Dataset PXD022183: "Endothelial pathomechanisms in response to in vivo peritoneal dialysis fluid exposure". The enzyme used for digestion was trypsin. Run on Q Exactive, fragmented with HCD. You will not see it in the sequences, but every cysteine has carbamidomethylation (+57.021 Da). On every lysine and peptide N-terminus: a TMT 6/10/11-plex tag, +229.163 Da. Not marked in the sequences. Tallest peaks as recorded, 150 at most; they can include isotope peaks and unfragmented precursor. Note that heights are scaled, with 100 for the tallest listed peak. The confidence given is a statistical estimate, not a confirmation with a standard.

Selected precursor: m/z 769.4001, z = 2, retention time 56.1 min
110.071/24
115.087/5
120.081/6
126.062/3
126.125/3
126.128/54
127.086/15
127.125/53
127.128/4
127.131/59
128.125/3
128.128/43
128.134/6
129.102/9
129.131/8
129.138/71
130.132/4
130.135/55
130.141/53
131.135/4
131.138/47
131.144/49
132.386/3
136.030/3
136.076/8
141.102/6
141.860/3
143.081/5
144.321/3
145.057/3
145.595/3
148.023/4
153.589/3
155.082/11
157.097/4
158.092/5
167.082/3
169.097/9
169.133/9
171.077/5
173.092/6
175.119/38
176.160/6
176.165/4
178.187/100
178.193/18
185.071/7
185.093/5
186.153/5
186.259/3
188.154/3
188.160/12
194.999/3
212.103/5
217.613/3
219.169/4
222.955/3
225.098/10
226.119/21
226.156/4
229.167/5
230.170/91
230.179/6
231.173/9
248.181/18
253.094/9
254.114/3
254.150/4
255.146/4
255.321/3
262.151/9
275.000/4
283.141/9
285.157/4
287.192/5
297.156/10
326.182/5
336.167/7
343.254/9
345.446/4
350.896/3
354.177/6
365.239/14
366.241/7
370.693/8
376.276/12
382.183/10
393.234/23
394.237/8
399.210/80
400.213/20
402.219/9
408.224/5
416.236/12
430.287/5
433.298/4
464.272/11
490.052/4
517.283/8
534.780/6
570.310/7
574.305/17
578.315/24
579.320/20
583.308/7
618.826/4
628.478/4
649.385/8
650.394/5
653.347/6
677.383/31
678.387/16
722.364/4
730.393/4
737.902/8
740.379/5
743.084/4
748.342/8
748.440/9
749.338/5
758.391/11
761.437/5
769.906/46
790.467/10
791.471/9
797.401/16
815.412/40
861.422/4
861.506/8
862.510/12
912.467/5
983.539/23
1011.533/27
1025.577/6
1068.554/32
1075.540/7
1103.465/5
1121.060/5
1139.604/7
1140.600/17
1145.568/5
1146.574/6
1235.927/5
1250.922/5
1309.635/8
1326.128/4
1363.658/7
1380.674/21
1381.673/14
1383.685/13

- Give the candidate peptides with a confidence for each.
  YANVIAYDHSR
Certainty: almost certain, 99%
Runners-up: nothing close

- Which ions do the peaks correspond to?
  230.17 -> tag ion | 399.21 -> y3 | 129.14 -> tag reporter | 127.13 -> tag reporter | 130.14 -> tag reporter | 126.13 -> tag reporter | 127.13 -> tag reporter | 130.14 -> tag reporter | 131.14 -> tag reporter | 131.14 -> tag reporter | 128.13 -> tag reporter | 175.12 -> y1 | 677.38 -> b4 | 578.32 -> b3 | 110.07 -> immonium H | 393.23 -> b1 | 400.21 -> y3 M+1 | 678.39 -> b4 M+1 | 365.24 -> a1 | 464.27 -> b2 | 790.47 -> b5 | 382.18 -> y3-17 | 262.15 -> y2 | 231.17 -> tag ion M+1 | 791.47 -> b5 M+1 | 136.08 -> immonium Y | 861.51 -> b6 | 394.24 -> b1 M+1 | 129.13 -> tag reporter | 649.39 -> a4 | 748.34 -> y6 | 1139.60 -> b8 | 366.24 -> a1 M+1 | 128.13 -> tag reporter | 1146.57 -> y10 M+1 | 650.39 -> a4 M+1 | 1145.57 -> y10 | 158.09 -> y1-17 | 749.34 -> y6 M+1 | 127.13 -> tag reporter | 861.42 -> y7 | 130.13 -> tag reporter | 131.14 -> tag reporter | 285.16 -> internal-ANV | 128.13 -> tag reporter | 126.13 -> tag reporter

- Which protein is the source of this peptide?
  Receptor-type tyrosine-protein phosphatase S (PTPRS, Q13332), residues 1422 to 1432; it is shared, with other genes numbering 2.

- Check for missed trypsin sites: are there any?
  No.

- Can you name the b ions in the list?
  b1, b2, b3, b4, b5, b6 and b8.

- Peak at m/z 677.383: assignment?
  The m/z 677.383 peak is b4, meaning the first 4 residues (YANV), charge 1+.